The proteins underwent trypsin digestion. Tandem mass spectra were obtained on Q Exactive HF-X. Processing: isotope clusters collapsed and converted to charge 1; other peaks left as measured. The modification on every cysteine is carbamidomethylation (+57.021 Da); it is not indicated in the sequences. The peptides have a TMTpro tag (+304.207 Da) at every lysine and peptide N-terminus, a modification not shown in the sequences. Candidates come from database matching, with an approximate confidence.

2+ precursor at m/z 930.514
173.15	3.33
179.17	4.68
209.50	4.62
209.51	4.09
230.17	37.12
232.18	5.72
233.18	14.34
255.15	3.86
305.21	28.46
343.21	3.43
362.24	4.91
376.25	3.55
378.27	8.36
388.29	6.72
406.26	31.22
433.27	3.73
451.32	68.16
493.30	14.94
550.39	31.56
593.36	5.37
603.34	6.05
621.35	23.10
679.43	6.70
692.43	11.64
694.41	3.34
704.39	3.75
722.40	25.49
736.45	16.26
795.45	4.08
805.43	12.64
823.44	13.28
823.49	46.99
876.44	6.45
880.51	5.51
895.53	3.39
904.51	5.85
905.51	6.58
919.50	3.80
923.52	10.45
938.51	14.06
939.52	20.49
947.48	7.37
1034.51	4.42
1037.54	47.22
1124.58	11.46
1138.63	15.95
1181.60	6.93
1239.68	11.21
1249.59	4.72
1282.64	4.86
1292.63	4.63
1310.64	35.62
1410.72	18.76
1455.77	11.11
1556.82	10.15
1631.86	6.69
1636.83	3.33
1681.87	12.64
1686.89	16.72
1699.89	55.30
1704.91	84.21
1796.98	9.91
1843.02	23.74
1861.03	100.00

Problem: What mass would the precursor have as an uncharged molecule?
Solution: First m/z − 1.00728, then × 2: 1859.013 Da.

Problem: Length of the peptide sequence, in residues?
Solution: Residue count: 12.

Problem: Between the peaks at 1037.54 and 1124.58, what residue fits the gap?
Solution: They sit 87.04 apart, and that matches serine (S) (residue mass 87.03).

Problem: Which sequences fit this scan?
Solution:
1. TSQTTVDSGEVK, secure

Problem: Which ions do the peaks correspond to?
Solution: y1 at 451.32 | y2 at 550.39 | y3 at 679.43 | y4 at 736.45 | y6 at 938.51 | y8 at 1138.63 | y9 at 1239.68 | b1 at 406.26 | b2 at 493.30 | b3 at 621.35 | b4 at 722.40 | b5 at 823.44 | b7 at 1037.54 | b8 at 1124.58 | b9 at 1181.60 | b10 at 1310.64 | b3-H2O at 603.34 | b4-H2O at 704.39 | b5-H2O at 805.43 | b6-H2O at 904.51 | b10-H2O at 1292.63 | a1 at 378.27 | a3 at 593.36 | a4 at 694.41 | a5 at 795.45 | a10 at 1282.64 | whole tag at 305.21 | b6-H2O 13C at 905.51